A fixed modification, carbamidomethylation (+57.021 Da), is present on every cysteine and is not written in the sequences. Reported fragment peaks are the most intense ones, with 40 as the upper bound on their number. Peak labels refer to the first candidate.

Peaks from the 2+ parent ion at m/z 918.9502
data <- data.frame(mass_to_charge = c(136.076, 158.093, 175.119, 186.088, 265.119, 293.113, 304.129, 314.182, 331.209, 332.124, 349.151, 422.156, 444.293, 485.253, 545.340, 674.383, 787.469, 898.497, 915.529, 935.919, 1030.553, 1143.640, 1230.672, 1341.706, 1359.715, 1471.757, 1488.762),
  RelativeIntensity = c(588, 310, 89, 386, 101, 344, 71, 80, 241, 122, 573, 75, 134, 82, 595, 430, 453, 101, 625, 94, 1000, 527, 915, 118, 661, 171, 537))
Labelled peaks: 175.119 = y1; 331.209 = y2; 444.293 = y3; 545.340 = y4; 674.383 = y5; 787.469 = y6; 915.529 = y7; 1030.553 = y8; 1143.640 = y9; 1230.672 = y10; 1359.715 = y11; 1488.762 = y12; 186.088 = b2; 349.151 = b3; 314.182 = y2-NH3; 898.497 = y7-NH3; 1341.706 = y11-H2O; 332.124 = b3-NH3; 158.093 = a2; 265.119 = int. YE-CO; 293.113 = int. YE; 422.156 = int. YEE; 136.076 = imm Y
ID: NAYEESLDQLETLK[+27.9949]R, 0.90
Molecular formula: C78H125N21O30
Explained intensity: 96%
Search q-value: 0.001
Observed mass: 1835.886 Da
Order taken from the database: N1-A2

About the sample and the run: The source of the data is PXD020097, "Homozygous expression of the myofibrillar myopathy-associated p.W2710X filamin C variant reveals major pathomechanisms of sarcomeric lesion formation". Sample species: Mus musculus. Digestion of the proteins employed trypsin. Acquired on Q Exactive.